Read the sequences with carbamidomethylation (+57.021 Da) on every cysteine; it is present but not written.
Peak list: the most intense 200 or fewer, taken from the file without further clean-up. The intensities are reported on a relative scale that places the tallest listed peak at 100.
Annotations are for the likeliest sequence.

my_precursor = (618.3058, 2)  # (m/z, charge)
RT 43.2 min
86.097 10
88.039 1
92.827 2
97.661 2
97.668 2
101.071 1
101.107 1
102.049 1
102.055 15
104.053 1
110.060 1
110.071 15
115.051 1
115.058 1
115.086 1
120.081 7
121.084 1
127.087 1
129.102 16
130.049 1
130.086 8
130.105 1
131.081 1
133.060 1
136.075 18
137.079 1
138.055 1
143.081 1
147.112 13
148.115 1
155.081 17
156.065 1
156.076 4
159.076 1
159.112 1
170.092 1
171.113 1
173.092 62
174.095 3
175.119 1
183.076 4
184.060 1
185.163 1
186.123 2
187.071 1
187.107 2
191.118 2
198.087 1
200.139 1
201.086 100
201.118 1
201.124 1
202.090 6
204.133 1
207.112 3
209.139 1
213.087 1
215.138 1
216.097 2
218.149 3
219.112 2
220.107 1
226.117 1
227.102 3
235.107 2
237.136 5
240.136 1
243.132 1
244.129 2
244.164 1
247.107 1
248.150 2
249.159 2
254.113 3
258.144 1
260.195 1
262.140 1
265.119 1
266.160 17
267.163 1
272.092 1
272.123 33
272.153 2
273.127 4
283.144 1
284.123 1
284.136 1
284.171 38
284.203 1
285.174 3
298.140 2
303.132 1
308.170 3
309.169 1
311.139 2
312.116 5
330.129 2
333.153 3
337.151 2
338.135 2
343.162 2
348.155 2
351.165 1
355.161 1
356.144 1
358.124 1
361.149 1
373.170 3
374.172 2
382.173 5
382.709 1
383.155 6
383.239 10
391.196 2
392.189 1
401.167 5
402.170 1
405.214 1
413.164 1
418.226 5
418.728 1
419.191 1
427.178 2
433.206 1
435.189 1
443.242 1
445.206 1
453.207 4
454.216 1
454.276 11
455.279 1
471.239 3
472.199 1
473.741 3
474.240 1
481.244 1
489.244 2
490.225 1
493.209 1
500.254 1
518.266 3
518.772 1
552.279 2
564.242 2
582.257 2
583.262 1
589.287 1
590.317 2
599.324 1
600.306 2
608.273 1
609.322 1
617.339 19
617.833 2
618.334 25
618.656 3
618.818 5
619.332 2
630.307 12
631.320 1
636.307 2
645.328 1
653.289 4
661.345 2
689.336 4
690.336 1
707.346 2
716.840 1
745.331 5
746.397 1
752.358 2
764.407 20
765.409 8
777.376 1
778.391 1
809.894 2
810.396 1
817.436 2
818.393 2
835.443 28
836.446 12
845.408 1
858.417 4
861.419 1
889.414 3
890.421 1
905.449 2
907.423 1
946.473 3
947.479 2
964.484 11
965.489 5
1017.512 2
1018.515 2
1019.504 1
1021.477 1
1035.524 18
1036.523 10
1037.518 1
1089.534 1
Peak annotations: imm. K = 101.11, imm. E = 102.06, imm. H = 110.07, imm. F = 120.08, imm. F isotope = 121.08, y1-H2O = 129.10, y1-NH3 = 130.09, y1-H2O isotope = 130.11, imm. Y = 136.08, imm. Y isotope = 137.08, y1 = 147.11, y1 isotope = 148.12, internal AV = 171.11, a2 = 173.09, a2 isotope = 174.10, b2-H2O = 183.08, internal AF-CO = 191.12, b2 = 201.09, b2 isotope = 202.09, internal YA-CO = 207.11, internal VH-CO = 209.14, internal AF = 219.11, internal YA = 235.11, internal VH = 237.14, a3 = 244.13, b3-H2O = 254.11, y2-H2O = 266.16, y2-H2O isotope = 267.16, b3 = 272.12, b3 isotope = 273.13, internal FY-CO = 283.14, y2 = 284.17, y2 isotope = 285.17, internal AVH = 308.17, internal FY = 311.14, internal EAE-H2O = 312.12, internal EAE = 330.13, internal EAF = 348.16, a4 = 373.17, internal AFY = 382.17, y6 2+ = 382.71, b4-H2O = 383.16, y3 = 383.24, b4 = 401.17, b4 isotope = 402.17, y7 2+ = 418.23, y7 2+ isotope = 418.73, internal AEAF = 419.19, y4 = 454.28, y4 isotope = 455.28, b5 = 472.20, y8-H2O 2+ = 473.74, y8-H2O 2+ isotope = 474.24, internal FYAV = 481.24, y9 2+ = 518.27, y9 2+ isotope = 518.77, y5-NH3 = 600.31, y6 = 764.41, y6 isotope = 765.41, y7 = 835.44, y7 isotope = 836.45, y8-H2O = 946.47, y8-H2O isotope = 947.48, y8 = 964.48, y8 isotope = 965.49, y9-H2O = 1017.51, y9-H2O isotope = 1018.52, y9 = 1035.52, y9 isotope = 1036.52, y9 2nd isotope = 1037.52
Shortlist:
  AEAEAFYAVHK 99%
Modified residues: none; Chemical formula: C57H82N14O17; Theoretical neutral mass: 1234.5982 Da; Mass error: -1.0 ppm; Bond coverage: 8 of 10; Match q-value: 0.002; Measured neutral mass: 1234.597 Da

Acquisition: The proteins underwent trypsin digestion. The peptide ions were fragmented by HCD; the mass spectrometer was Q Exactive Plus.